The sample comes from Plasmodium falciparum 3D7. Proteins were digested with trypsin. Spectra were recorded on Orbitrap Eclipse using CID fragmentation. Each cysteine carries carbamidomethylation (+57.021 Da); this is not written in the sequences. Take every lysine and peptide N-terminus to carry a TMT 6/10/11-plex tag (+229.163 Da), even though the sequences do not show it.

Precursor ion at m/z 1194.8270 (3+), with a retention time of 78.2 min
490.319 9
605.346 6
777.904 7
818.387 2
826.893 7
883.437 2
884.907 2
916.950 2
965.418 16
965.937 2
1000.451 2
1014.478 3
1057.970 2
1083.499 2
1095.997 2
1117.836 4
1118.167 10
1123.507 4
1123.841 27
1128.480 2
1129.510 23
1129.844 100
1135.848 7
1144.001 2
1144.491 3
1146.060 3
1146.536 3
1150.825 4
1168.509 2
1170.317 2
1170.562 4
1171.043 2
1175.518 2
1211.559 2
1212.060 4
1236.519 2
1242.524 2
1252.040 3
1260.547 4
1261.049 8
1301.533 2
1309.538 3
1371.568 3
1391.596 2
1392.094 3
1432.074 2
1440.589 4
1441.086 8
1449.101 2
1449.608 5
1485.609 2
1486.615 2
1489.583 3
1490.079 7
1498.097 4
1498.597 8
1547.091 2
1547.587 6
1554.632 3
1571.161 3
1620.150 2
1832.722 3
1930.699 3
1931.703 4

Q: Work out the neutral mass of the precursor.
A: Subtract 1.00728 from the m/z and multiply the result by 3: 3581.459 Da.

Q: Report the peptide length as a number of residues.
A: The peptide has 22 residues.

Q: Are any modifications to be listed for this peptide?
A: Modified: yes (phosphorylation on S11 and phosphorylation on S16).

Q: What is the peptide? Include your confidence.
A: DNNNYDYNENS(ph)YDKNS(ph)MYDDNK (confidence 99%)

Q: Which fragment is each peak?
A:
965.418: b6
490.319: y2
1498.597: b20-H3PO4^2 M+1
1261.049: y16-H3PO4^2 M+1
1441.086: b19-H3PO4^2 M+1
826.893: y9^2
1490.079: b19^2 M+1
777.904: y9-H3PO4^2
605.346: y3
1547.587: b20^2 M+1
1931.703: b13 M+1
1260.547: y16-H3PO4^2
1440.589: b19-H3PO4^2
1498.097: b20-H3PO4^2
1014.478: y6
1832.722: b13-H3PO4
1489.583: b19^2
1144.491: b14^2
1554.632: b11-H3PO4
1371.568: b9
1930.699: b13
1309.538: y16^2
1128.480: b7
1242.524: b8
1547.091: b20^2
1083.499: y7-H3PO4
1486.615: b10 M+1
883.437: y5
916.950: y11-H3PO4^2
1301.533: b17-H3PO4^2
965.937: y11^2
1000.451: y12-H3PO4^2
1485.609: b10
818.387: y9-NH3^2